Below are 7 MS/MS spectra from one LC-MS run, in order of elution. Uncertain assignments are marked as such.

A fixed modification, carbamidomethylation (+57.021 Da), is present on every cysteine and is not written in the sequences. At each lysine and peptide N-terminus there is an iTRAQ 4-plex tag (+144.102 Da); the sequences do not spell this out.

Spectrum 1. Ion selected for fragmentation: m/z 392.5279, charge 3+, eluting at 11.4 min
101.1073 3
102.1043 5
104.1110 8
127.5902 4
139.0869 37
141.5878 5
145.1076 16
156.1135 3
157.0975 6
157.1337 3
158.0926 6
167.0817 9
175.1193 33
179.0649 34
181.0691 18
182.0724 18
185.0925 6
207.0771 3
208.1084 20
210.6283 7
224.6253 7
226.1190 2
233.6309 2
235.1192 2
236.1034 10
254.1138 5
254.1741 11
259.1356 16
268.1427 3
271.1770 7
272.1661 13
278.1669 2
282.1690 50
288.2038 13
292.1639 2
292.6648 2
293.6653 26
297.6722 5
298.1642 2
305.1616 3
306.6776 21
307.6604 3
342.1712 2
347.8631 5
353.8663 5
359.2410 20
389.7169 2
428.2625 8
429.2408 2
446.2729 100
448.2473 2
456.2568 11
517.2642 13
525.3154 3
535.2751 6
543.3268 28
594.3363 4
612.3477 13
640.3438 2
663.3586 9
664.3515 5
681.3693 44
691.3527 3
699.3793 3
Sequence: HPSS(ph)PSALR, 0.90 / HPS(ph)SPSALR, 0.05
The doubt is over which residue is modified.
Error: +0.1 ppm; Taxon: Homo sapiens; Residues whose order the peaks leave open: P2-S3
Matched peaks for the leading candidate:
y4 446.2729
b1 282.1690
y1 175.1193
y5 543.3268
y6-H3PO4++ 306.6776
y3 359.2410
cleaved tag 145.1076
y6-H3PO4 612.3477
y5++ 272.1661
y2 288.2038
a1 254.1741
int(PS-H2O) 167.0817
y4-H2O 428.2625
y2-NH3 271.1770
b3-H2O++ 224.6253
b4-H3PO4 535.2751
int(PS) 185.0925
int(PS-CO) 157.0975
y1-NH3 158.0926
b1++ 141.5878
y5-H2O 525.3154
y7-H3PO4 699.3793
b4-H3PO4++ 268.1427
b3++ 233.6309
b3-H2O 448.2473

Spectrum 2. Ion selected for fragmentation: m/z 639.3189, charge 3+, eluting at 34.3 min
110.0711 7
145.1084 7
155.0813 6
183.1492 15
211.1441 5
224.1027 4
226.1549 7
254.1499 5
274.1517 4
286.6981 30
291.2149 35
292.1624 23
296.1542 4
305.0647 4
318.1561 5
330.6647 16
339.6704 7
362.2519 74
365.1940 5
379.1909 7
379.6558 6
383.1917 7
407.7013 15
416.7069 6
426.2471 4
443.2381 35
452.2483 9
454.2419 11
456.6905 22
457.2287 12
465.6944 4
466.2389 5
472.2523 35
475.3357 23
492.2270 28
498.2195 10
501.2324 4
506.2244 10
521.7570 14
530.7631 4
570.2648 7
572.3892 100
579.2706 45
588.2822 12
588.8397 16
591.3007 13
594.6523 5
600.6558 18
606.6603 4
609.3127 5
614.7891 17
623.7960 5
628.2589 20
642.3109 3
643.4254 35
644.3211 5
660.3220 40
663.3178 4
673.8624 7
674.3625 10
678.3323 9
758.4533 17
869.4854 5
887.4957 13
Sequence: ETPHS(ph)PGVEDAPIAK, 0.90 / ET(ph)PHSPGVEDAPIAK, 0.05
The doubt is over which residue is modified.
Error: +0.9 ppm; Taxon: Homo sapiens; Residues whose order the peaks leave open: T2-P3, S5-G7
Matched peaks for the leading candidate:
y4 572.3892
y2 362.2519
b3 472.2523
y1 291.2149
y5 643.4254
y4++ 286.6981
y3 475.3357
b7-H2O++ 456.6905
b10-H2O++ 628.2589
y6 758.4533
int(PI-CO) 183.1492
y7 887.4957
b4-H2O 591.3007
b10-H3PO4++ 588.2822
b3-H2O 454.2419
int(PGVED) 498.2195
y12-H3PO4++ isotope 674.3625
b8-H2O++ 506.2244
b5-H3PO4 678.3323
b5-H3PO4++ 339.6704
cleaved tag 145.1084
y12-H3PO4++ 673.8624
imm. H 110.0711
int(PGVE) 383.1917
b5-H2O++ 379.6558
int(PG) 155.0813
b7-H3PO4++ 416.7069
y7-H2O 869.4854
int(PI) 211.1441
b11-H3PO4++ 623.7960
b4 609.3127
int(PGV) 254.1499
b8-H3PO4++ 466.2389
b4-H2O++ 296.1542
int(HS(ph)) 305.0647
p-H3PO4+++ 606.6603
b1 274.1517
b9-H3PO4++ 530.7631
b7++ 465.6944

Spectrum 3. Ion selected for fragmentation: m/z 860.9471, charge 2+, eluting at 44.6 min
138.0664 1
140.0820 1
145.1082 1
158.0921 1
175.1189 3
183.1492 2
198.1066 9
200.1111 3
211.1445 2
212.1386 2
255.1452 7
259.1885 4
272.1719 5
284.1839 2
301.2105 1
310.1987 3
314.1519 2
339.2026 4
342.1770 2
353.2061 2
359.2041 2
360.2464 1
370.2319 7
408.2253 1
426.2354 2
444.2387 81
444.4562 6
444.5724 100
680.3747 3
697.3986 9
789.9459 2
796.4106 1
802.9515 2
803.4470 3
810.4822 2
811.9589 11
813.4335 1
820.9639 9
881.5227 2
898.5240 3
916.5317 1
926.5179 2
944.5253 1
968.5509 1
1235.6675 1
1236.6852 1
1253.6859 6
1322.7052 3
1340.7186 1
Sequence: RS(ph)PTSSAIPLQSPR, 0.98
Error: +0.3 ppm; Taxon: Homo sapiens; Residues whose order the peaks leave open: P3-S5, P9-Q11
Matched peaks:
p-H3PO4++ 811.9589
y6 697.3986
b2-H3PO4 370.2319
y2-NH3 255.1452
y12 1253.6859
y2 272.1719
int(PLQ) 339.2026
y13-H3PO4 1322.7052
y1 175.1189
y6-NH3 680.3747
b8-H3PO4 926.5179
int(PLQS) 426.2354
y8 881.5227
y3-NH3 342.1770
y3 359.2041
y7 810.4822
b7-H3PO4 813.4335
y1-NH3 158.0921
cleaved tag 145.1082
y12-H2O isotope 1236.6852
y9 968.5509
y12-H2O 1235.6675
b1 301.2105

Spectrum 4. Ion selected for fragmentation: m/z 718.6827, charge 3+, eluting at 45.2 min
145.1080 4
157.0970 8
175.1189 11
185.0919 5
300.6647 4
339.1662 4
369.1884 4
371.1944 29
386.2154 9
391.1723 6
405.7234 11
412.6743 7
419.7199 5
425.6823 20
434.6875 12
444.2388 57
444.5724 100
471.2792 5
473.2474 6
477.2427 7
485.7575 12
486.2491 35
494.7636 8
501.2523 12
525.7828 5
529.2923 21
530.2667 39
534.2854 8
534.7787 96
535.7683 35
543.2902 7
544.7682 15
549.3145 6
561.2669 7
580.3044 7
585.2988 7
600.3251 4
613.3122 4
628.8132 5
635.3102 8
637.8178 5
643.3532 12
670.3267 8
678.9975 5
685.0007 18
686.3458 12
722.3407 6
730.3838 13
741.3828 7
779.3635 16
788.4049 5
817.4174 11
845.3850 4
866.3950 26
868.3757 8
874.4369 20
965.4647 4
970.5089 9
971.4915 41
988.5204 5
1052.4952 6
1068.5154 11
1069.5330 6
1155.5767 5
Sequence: RTS(ph)ETSISPPGSSIGSPNR, 0.55 / RT(ph)SETSISPPGSSIGSPNR, 0.35
The doubt is over which residue is modified.
Taxon: Homo sapiens
Matched peaks for the leading candidate:
y11++ 534.7787
y10 971.4915
y5 530.2667
y10++ 486.2491
y9 874.4369
y7 730.3838
b6-H2O++ 434.6875
y6 643.3532
y8 817.4174
y1 175.1189
y3 386.2154
b8-H3PO4++ 494.7636
int(SP-CO) 157.0970
b6-H2O 868.3757
y10-H2O++ 477.2427
b9-H3PO4++ 543.2902
b5-H2O++ 391.1723
y4 473.2474
b8-H3PO4 988.5204
int(SP) 185.0919
b3-H3PO4 471.2792
b6-H3PO4 788.4049
y12 1155.5767
b4-H3PO4++ 300.6647
y3-NH3 369.1884
int(SPPG) 339.1662
b4-H3PO4 600.3251
cleaved tag 145.1080

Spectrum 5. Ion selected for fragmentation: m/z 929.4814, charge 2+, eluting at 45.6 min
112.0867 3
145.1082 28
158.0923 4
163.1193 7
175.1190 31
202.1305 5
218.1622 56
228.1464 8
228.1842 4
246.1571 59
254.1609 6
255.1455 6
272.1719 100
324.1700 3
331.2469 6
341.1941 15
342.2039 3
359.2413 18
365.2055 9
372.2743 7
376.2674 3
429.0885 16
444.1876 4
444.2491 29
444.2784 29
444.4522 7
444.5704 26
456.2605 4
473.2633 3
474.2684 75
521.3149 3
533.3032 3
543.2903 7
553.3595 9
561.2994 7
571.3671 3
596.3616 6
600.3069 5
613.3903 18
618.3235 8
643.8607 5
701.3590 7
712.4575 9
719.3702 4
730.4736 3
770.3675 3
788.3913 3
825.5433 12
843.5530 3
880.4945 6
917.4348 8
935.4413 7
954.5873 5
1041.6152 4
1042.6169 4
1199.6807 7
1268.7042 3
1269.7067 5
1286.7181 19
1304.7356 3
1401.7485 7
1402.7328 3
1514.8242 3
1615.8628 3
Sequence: TLDSGTSEIVKS(ph)PR, 0.99
Error: -0.3 ppm; Taxon: Homo sapiens; Residues whose order the peaks leave open: S7-E8, I9-S12
Matched peaks:
y2 272.1719
b3 474.2684
b1 246.1571
a1 218.1622
y1 175.1190
cleaved tag 145.1082
y11-H3PO4 1286.7181
y4-H3PO4 613.3903
b2 359.2413
y3-H3PO4 341.1941
y6-H3PO4 825.5433
y5-H3PO4 712.4575
b5 618.3235
b8-H2O 917.4348
b4 561.2994
y10-H3PO4 1199.6807
int(VK) 372.2743
b6-H2O 701.3590
b8 935.4413
b4-H2O 543.2903
y2-NH3 255.1455
p-H3PO4++ 880.4945
a2 331.2469
y2-H2O 254.1609
y7-H3PO4 954.5873
b5-H2O 600.3069
y11-H3PO4++ 643.8607
y8-H3PO4 isotope 1042.6169
b3-H2O 456.2605
y8-H3PO4 1041.6152
b6 719.3702
y1-NH3 158.0923
a4 533.3032
b7-H2O 788.3913
y13-H3PO4 1514.8242
imm. R-NH3 112.0867
y8-H3PO4++ 521.3149
int(EIV) 342.2039

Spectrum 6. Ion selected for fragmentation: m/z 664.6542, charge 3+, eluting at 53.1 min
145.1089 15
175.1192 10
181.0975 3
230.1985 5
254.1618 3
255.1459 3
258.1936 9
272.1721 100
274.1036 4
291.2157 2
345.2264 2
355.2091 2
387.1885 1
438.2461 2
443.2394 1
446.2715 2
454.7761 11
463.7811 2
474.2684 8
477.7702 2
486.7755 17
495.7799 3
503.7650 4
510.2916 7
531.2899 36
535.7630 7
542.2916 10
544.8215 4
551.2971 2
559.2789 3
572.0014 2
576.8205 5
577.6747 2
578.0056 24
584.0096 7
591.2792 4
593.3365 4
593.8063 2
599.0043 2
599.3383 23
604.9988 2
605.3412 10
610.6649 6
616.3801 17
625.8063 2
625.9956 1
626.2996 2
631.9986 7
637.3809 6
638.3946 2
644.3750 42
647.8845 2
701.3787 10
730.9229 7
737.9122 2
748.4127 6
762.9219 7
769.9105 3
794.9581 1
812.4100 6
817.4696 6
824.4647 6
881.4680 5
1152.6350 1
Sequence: ISEGLPT(ph)PTKM(ox)T(ph)PR, 0.98
Error: -1.8 ppm; Taxon: Homo sapiens; Residues whose order the peaks leave open: P6-T7, P8-T12
Matched peaks:
y2 272.1721
b5 644.3750
b4 531.2899
a5 616.3801
y7-H3PO4++ 486.7755
cleaved tag 145.1089
y1 175.1192
b1 258.1936
b3 474.2684
y7++ 535.7630
p-H3PO4+++ 631.9986
b7-H3PO4 824.4647
a1 230.1985
int(SEG) 274.1036
y7-CH4SO++ 503.7650
y2-NH3 255.1459
y2-H2O 254.1618
y9-H3PO4++ 625.8063
b2 345.2264
b10-H3PO4++ 647.8845
a3 446.2715
y6-H3PO4++ 438.2461
y3-H3PO4 355.2091
y9-H3PO4++ isotope 626.2996
int(SEGL) 387.1885

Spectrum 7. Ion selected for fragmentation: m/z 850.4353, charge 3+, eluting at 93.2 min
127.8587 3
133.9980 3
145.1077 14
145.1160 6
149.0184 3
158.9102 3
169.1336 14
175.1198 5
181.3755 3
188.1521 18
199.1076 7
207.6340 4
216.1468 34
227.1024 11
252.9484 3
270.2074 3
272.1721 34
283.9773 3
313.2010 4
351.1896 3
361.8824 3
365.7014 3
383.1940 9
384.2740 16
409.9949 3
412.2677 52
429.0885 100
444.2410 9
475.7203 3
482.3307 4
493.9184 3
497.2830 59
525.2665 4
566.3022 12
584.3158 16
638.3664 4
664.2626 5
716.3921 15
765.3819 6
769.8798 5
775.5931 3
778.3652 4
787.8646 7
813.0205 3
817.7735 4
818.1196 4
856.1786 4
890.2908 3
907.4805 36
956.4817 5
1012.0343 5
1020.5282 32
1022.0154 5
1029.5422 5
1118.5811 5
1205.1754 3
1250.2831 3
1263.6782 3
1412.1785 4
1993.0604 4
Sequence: APVPEPGLDLSLSPRPDS(ph)PQPR, 0.45 / APVPEPGLDLSLS(ph)PRPDSPQPR, 0.45 / APVPEPGLDLS(ph)LSPRPDSPQPR, 0.10
The doubt is over which residue is modified.
Taxon: Homo sapiens
Matched peaks for the leading candidate:
y4 497.2830
b3 412.2677
y17-H3PO4++ 907.4805
y2 272.1721
b1 216.1468
b9 1020.5282
a1 188.1521
a3 384.2740
y13-H3PO4++ 716.3921
cleaved tag 145.1077
y5-H3PO4 566.3022
int(PE) 227.1024
y3-NH3 383.1940
int(PE-CO) 199.1076
y13++ 765.3819
y10-H3PO4 1118.5811
y1 175.1198
y17++ 956.4817
b5 638.3664
p-H3PO4+++ isotope 818.1196
p-H3PO4+++ 817.7735
b2 313.2010

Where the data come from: Organism(s): Homo sapiens. Sample conditions: strain: HCT116; material: cells; extract: IMAC phosphopeptide enrichment; itraq mix: metastatic clone (116, 117) and non-metastatic parent clone (114, 115). Protein cleavage by trypsin. Instrument | LTQ Orbitrap Velos.